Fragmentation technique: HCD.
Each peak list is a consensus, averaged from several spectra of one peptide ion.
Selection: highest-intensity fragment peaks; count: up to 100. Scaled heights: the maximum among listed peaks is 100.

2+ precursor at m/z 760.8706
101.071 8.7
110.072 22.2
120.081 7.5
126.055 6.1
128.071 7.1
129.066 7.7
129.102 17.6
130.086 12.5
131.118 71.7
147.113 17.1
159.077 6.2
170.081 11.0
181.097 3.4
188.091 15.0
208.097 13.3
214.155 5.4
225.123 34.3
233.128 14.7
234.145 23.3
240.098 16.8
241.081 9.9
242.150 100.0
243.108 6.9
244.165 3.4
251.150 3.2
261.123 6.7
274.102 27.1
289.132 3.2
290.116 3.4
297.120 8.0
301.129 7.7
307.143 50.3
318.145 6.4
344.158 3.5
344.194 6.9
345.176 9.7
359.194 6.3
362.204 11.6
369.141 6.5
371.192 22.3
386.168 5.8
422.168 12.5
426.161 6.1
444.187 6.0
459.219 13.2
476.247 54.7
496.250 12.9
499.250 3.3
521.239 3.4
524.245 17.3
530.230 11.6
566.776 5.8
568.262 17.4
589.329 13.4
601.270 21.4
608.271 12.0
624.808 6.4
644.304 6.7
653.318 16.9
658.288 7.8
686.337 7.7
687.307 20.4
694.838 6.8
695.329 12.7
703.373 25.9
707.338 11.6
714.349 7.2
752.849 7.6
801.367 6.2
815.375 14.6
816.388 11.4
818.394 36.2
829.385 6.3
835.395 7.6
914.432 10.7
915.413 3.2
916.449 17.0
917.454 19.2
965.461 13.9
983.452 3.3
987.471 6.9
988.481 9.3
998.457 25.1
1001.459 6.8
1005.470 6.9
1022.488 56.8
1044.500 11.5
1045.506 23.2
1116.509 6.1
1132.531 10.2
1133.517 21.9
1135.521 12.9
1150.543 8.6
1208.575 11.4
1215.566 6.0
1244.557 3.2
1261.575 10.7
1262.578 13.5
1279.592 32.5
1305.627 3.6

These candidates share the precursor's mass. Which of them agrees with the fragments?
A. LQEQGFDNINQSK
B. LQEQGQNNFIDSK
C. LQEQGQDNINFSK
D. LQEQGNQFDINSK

Option A.

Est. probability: 0.99
Peak labels: 147.113 y1 | 234.145 y2 | 362.204 y3 | 476.247 y4 | 589.329 y5 | 703.373 y6 | 965.461 y8 | 1022.488 y9 | 1150.543 y10 | 1279.592 y11 | 242.150 b2 | 371.192 b3 | 499.250 b4 | 1045.506 b9 | 129.102 y1-H2O | 130.086 y1-NH3 | 344.194 y3-H2O | 345.176 y3-NH3 | 459.219 y4-NH3 | 1005.470 y9-NH3 | 1132.531 y10-H2O | 1133.517 y10-NH3 | 566.776 y10-H2O 2+ | 1261.575 y11-H2O | 1262.578 y11-NH3 | 695.329 y12-H2O 2+ | 225.123 b2-NH3 | 214.155 a2 | 243.108 int(NQ) | 386.168 int(QEQ) | 101.071 imm. Q | 120.081 imm. F